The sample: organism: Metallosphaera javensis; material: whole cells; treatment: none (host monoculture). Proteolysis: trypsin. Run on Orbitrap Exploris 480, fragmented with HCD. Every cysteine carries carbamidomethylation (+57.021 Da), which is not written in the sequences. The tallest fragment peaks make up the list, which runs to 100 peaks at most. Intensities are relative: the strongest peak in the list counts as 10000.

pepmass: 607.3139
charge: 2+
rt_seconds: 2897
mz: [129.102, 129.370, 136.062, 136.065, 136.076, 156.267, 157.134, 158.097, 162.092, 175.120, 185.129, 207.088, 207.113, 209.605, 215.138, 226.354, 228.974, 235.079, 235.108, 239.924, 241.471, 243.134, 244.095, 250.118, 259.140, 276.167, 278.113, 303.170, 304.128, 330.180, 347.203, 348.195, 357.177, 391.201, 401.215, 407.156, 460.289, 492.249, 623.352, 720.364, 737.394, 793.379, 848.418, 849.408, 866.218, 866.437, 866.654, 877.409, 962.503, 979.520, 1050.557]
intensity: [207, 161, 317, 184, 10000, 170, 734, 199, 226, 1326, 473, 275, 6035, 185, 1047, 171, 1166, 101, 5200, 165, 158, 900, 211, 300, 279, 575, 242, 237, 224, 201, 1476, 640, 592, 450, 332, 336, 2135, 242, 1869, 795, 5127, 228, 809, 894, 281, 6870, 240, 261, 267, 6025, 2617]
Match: YALENYLASR(+14.02) (prob. 45%)
Fragment matches: 136.08 = immonium Y, 866.44 = y7, 207.11 = a2, 979.52 = y8, 235.11 = b2, 737.39 = y6, 1050.56 = y9, 460.29 = y4, 623.35 = y5, 347.20 = y3, 215.14 = internal LE-28, 243.13 = internal LE, 849.41 = b7-18, 848.42 = y7-18, 720.36 = y6-17, 157.13 = internal AL-28, 348.20 = b3, 357.18 = internal LEN, 276.17 = y2, 185.13 = internal AL, 407.16 = internal ENY, 250.12 = internal NY-28, 259.14 = y2-17, 962.50 = y8-17, 278.11 = internal NY, 303.17 = y5-18(2+), 244.10 = internal EN, 330.18 = b3-18